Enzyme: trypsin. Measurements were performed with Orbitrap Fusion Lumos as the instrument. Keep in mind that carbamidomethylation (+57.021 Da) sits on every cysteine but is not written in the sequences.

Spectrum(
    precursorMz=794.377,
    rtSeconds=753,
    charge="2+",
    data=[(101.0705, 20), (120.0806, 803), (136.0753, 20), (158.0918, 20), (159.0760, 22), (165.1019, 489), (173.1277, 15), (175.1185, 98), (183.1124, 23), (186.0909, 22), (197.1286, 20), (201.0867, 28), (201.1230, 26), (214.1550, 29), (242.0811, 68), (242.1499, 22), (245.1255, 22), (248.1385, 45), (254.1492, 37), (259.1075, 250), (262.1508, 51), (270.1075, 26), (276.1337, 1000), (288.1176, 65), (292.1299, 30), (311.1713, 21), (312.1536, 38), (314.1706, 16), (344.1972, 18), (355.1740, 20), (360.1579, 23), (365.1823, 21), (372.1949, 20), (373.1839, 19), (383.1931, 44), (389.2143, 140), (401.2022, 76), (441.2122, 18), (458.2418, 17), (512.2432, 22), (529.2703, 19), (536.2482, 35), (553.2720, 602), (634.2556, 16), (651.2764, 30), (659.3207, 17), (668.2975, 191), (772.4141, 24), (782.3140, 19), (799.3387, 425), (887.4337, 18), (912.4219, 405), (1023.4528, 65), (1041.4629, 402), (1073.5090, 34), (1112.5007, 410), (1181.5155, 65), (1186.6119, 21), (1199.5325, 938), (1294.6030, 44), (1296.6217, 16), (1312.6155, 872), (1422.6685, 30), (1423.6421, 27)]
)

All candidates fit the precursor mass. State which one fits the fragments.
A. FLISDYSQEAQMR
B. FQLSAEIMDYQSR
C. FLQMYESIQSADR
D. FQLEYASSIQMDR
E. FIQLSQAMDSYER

Option B, FQLSAEIMDYQSR. b and y ions with a match: 1 for A, 12 for B, 3 for C, 5 for D and 3 for E.

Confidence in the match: 0.99
Marked peaks: b2 276.1337 | y10 1199.5325 | y11 1312.6155 | imm(F) 120.0806 | y4 553.2720 | y6 799.3387 | y9 1112.5007 | y7 912.4219 | y8 1041.4629 | b2-NH3 259.1075 | y5 668.2975 | b3 389.2143 | y1 175.1185 | int(LSAE) 401.2022 | b10-NH3 1181.5155 | int(SAE) 288.1176 | y8-H2O 1023.4528 | y2 262.1508 | a2 248.1385 | y11-H2O 1294.6030 | y4-NH3 536.2482 | y5-NH3 651.2764 | int(YQ) 292.1299 | y12-H2O 1422.6685 | int(QL-CO) 214.1550 | int(AE) 201.0867 | y12-NH3 1423.6421 | int(LS) 201.1230 | int(SAE-H2O) 270.1075 | int(LS-H2O) 183.1124 | int(IMD) 360.1579 | int(SA) 159.0760 | int(QL) 242.1499 | y2-NH3 245.1255 | y1-NH3 158.0918 | imm(Y) 136.0753 | imm(Q) 101.0705 | b3-NH3 372.1949 | b5-H2O 529.2703 | y6-NH3 782.3140 | y3-NH3 373.1839 | b4-H2O 458.2418 | int(AEI) 314.1706 | int(LS-CO) 173.1277